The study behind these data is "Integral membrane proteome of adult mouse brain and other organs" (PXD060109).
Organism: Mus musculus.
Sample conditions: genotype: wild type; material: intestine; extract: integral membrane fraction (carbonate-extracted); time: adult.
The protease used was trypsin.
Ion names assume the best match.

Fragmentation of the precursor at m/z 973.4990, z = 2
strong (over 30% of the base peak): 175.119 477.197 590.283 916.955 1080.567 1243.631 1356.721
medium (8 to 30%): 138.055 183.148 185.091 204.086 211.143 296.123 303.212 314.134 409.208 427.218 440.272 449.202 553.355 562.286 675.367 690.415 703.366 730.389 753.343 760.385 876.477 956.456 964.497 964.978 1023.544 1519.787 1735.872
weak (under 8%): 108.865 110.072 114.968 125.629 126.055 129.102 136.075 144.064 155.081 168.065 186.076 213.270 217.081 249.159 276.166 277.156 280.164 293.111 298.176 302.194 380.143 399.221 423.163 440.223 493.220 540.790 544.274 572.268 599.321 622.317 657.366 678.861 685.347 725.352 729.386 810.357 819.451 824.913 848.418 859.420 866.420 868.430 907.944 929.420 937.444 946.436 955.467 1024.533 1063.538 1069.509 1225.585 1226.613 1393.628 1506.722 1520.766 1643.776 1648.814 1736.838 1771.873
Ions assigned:
- y1, 175.119
- y2, 303.212
- y3, 440.272
- y4, 553.355
- y5, 690.415
- y6, 819.451
- y7, 876.477
- y8, 1023.544
- y9, 1080.567
- y9 2+, 540.790
- y10, 1243.631
- y10 2+, 622.317
- y11, 1356.721
- y11 2+, 678.861
- y12, 1519.787
- y12 2+, 760.385
- y13, 1648.814
- y13 2+, 824.913
- y14, 1735.872
- y14 2+, 868.430
- y15 2+, 916.955
- b2, 211.143
- b3, 298.176
- b4, 427.218
- b5, 590.283
- b6, 703.366
- b7, 866.420
- b12, 1393.628
- b13, 1506.722
- b14, 1643.776
- b15, 1771.873
- y9-NH3, 1063.538
- y10-NH3, 1226.613
- y14-H2O 2+, 859.420
- y15-H2O 2+, 907.944
- b3-H2O, 280.164
- b4-H2O, 409.208
- b5-H2O, 572.268
- b6-H2O, 685.347
- b7-H2O, 848.418
- a2, 183.148
- a4, 399.221
- a5, 562.286
- a6, 675.367
- precursor-H2O 2+, 964.497
- precursor-NH3 2+, 964.978
- internal PS, 185.091
- internal SE, 217.081
- internal YI-CO, 249.159
- internal YI, 277.156
- internal EY, 293.111
- internal PSE-H2O, 296.123
- internal PSE, 314.134
- internal SEY, 380.143
- internal PSEY, 477.197
- internal PSEYIY, 753.343
- H immonium, 110.072
- Y immonium, 136.075
Candidate peptides:
- LPSEYIYGFGEHIHKR, probability 99%
Formula: C91H132N24O24
Calculated monoisotopic mass: 1944.9846 Da
Precursor error: -0.6 ppm
Protein's organism: Mus musculus